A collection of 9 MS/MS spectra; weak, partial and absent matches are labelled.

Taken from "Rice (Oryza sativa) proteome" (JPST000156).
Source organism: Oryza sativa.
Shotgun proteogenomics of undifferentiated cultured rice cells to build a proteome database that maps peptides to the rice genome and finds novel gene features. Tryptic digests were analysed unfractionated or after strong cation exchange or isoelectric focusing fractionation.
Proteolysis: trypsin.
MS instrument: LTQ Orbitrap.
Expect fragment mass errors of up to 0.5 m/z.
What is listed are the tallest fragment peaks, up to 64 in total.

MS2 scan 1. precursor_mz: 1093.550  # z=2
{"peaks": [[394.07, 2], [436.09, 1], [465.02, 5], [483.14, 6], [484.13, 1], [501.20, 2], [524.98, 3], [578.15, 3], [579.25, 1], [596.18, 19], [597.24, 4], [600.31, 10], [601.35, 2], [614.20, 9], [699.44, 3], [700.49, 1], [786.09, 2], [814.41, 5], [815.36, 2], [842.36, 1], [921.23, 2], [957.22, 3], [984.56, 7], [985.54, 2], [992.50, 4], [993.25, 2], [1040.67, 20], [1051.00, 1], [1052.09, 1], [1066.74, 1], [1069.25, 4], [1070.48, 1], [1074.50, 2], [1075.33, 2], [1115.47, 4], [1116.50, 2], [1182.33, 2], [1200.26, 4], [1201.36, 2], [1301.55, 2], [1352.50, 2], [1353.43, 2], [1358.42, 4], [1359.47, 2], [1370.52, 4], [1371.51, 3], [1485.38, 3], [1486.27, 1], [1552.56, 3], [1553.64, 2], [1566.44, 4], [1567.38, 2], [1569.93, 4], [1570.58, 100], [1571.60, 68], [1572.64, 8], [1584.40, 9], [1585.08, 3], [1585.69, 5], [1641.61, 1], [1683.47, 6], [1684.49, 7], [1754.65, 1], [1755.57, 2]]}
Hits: none found
Observed mass: 2185.085 Da

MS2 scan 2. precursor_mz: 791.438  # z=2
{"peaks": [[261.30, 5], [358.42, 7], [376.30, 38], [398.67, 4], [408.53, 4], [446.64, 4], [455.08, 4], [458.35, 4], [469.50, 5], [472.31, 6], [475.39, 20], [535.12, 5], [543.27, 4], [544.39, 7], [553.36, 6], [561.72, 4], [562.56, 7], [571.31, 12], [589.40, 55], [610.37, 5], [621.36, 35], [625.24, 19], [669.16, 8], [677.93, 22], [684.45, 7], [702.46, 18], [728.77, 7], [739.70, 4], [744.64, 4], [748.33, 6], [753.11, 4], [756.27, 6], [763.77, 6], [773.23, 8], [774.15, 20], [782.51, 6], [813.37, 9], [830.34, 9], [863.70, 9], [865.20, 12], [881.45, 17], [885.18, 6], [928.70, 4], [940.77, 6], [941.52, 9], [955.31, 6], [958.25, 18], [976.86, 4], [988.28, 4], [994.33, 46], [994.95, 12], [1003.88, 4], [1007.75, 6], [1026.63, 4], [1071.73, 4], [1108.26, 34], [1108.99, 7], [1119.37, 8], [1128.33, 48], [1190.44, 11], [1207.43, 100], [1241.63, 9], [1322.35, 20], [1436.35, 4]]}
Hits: unidentified
Observed mass: 1580.861 Da

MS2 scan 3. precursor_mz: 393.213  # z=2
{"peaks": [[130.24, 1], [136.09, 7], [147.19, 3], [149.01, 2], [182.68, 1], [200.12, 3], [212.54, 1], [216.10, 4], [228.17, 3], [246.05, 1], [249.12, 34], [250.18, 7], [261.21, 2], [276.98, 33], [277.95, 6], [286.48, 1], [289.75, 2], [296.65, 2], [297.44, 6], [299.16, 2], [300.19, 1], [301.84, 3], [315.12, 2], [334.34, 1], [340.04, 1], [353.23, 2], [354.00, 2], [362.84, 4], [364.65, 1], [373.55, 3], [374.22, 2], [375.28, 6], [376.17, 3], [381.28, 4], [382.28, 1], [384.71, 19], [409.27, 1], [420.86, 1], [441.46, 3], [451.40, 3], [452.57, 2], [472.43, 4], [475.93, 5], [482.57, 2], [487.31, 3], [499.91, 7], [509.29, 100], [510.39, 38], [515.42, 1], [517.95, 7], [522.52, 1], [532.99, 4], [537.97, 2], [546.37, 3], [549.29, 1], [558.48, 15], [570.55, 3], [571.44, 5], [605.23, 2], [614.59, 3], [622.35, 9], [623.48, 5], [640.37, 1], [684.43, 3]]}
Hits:
- YLGGFTK [50%]
Observed mass: 784.411 Da
Peak assignments: y1 147.19, a2 249.12, b2 276.98, y5 509.29, y5 13C 510.39, y6 622.35, y6 13C 623.48

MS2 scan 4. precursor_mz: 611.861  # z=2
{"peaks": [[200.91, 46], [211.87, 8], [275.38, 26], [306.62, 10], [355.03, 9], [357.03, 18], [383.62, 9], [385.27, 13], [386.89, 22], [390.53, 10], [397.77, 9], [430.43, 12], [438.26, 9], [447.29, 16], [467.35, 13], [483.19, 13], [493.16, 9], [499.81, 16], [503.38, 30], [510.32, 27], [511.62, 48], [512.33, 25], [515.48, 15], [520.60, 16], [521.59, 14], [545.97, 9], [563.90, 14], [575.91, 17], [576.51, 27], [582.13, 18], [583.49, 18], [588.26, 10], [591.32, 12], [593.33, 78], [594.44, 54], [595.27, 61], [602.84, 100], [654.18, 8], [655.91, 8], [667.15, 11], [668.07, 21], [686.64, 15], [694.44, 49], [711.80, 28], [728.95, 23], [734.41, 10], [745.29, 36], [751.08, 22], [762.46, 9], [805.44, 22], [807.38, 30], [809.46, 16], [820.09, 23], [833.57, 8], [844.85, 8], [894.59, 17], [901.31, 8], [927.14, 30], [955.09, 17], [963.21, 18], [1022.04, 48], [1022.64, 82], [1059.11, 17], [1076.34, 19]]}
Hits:
- TVSQLTVAYLK [80%]
Observed mass: 1221.707 Da
Peak assignments: b2 200.91, y9 2+ 511.62, y5 593.33, p-H2O 2+ 602.84, y6 694.44, y7 807.38, b9 963.21, y9 1022.64, b10 1076.34

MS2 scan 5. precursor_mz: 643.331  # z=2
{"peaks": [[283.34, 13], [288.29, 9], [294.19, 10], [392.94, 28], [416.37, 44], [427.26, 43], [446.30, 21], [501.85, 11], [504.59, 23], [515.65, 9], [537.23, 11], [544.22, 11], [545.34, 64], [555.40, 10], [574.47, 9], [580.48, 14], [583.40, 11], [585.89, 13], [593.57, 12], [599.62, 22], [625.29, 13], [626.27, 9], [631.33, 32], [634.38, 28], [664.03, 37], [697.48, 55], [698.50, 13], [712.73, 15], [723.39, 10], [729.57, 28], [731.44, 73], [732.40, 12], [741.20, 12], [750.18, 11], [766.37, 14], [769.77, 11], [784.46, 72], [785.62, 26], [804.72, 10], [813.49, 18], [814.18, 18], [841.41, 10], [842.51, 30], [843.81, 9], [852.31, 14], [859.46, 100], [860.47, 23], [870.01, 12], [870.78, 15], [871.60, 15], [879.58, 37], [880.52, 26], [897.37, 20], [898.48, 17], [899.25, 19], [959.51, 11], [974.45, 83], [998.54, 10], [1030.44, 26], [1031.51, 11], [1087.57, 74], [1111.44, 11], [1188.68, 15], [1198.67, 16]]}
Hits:
- AAMDGVDPAAVLR [65%]
Observed mass: 1284.647 Da
Peak assignments: y2 288.29, b5 446.30, b6 545.34, p-H2O 2+ 634.38, y7-H2O 723.39, y9 897.37, b10 899.25, b11 998.54, b12 1111.44

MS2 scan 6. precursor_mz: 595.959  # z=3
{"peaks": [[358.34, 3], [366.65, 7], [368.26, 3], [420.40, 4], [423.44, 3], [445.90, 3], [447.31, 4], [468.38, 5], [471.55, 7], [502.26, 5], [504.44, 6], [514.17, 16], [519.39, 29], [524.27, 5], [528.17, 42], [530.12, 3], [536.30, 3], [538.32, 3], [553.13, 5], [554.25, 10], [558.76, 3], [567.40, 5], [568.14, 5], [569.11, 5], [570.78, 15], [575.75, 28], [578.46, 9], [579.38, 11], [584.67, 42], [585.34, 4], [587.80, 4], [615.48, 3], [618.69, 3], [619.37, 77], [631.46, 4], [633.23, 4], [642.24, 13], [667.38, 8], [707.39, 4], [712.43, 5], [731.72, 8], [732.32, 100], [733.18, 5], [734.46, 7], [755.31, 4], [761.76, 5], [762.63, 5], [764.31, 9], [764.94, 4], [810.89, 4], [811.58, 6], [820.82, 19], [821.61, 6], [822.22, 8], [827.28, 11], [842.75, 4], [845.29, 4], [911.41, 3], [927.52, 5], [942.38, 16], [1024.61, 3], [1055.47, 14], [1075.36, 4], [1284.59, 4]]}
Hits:
- TDWDYYPNINPFIK [45%]
Observed mass: 1784.855 Da
Peak assignments: y7 2+ 423.44, y4 504.44, b8-H2O 2+ 519.39, b8 2+ 528.17, b9-H2O 2+ 575.75, b9 2+ 584.67, b10 2+ 642.24, b12 2+ 764.31, b13 2+ 820.82, y8 942.38, b8 1055.47

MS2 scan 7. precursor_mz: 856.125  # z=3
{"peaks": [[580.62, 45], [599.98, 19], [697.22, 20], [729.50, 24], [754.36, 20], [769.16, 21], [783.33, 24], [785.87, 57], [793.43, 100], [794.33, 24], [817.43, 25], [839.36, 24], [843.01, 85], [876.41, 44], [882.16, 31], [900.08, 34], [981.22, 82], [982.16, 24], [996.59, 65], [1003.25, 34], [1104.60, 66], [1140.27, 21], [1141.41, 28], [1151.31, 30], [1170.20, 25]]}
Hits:
- VQSYQYLVGC(cam)LQMPAVSVLAALR [90%]
Backbone bonds with an ion: 8 of 22
Protein's organism: Oryza sativa
Observed mass: 2565.353 Da
Peak assignments: y7 729.50, b6 769.16, b13 2+ 785.87, y15 2+ 793.43, y16 2+ 843.01, b7 882.16, y18 2+ or b8 981.22, y10 996.59, b18-H2O 2+ 1003.25, b20 2+ 1104.60, b21 2+ 1140.27, y21 2+ 1170.20

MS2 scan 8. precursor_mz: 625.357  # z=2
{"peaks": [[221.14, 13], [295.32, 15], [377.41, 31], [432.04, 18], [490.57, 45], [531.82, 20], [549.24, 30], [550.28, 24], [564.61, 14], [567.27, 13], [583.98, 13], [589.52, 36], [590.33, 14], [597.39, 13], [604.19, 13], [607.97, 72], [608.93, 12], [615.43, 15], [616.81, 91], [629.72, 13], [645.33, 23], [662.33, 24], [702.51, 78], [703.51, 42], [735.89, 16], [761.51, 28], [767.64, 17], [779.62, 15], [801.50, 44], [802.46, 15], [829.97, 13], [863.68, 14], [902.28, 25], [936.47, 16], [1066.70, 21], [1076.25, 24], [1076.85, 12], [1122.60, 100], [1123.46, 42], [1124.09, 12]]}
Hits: unknown
Observed mass: 1248.699 Da

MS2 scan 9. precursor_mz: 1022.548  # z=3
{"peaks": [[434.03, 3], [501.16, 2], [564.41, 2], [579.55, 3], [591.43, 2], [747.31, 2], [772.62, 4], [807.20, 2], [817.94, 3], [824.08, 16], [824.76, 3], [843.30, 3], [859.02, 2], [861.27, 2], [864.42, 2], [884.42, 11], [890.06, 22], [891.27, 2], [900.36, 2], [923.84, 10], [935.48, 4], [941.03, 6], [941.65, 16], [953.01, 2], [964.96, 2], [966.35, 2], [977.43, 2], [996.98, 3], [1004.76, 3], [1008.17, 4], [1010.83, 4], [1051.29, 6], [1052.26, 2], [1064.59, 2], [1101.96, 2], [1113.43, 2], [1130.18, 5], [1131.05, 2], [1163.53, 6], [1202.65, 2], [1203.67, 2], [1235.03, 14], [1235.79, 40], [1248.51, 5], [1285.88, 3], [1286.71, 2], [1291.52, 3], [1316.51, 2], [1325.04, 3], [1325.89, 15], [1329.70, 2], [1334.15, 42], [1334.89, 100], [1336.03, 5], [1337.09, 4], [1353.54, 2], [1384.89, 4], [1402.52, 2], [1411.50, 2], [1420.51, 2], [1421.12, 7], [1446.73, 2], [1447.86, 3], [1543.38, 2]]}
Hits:
- LLATPTPLGTPLYAIPEENRGQQFDVPK [90%]
Backbone bonds with an ion: 8 of 27
Protein's organism: Oryza sativa
Observed mass: 3064.622 Da
Peak assignments: y13 2+ 772.62, y22 3+ 824.08, y7 861.27, y24 3+ 890.06, y25 3+ 923.84, y18 2+ 1051.29, y20 2+ 1130.18, y22 2+ 1235.03, y23 2+ 1285.88, y24 2+ 1334.15, y25 2+ 1384.89